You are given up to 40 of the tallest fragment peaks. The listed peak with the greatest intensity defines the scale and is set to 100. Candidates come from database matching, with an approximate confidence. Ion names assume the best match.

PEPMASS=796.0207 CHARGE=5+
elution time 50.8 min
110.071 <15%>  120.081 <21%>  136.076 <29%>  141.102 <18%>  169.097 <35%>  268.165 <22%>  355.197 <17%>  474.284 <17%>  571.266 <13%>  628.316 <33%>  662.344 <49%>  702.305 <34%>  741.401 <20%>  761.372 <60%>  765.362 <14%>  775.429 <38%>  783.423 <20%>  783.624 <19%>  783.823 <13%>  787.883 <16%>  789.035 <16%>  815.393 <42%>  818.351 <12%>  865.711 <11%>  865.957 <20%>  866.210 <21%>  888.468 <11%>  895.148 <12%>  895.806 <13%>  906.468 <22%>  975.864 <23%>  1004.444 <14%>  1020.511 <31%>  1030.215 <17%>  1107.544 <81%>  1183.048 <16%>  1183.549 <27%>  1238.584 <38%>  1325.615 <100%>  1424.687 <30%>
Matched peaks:
628.32: y6
741.40: y7 +I
888.47: y8 +F
895.15: b25^3
975.86: b27^3 +LE
1030.22: b28^3 +Y
110.07: imm H
120.08: imm F
136.08: imm Y
Proposed sequence: GLM(ox)AKPSGEIIERPITANFREGLSVLEYFISTHGAR
Chance of being right: 0.60
Probable second peptide in the scan: APVSMSNMLGMWLR, 2+, precursor 796.89. Ions: b2 169.10, b3 268.17, b4 355.20, y3 474.28, y5 662.34, y6 775.43, b8 818.35, y7 906.47, y8 1020.51, y9 1107.54, y10 1238.58, y11 1325.62, y12 1424.69

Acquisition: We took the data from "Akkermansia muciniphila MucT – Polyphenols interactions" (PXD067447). In terms of species, the sample is from Akkermansia muciniphila ATCC BAA-835. Recorded for this sample: strain: MucT (ATCC BAA-835); material: cells; medium: basal medium; treatment: vehicle control; time: 21 h. Proteolysis: trypsin. Mass spectrometer: Orbitrap Exploris 480. Fragmentation method: HCD.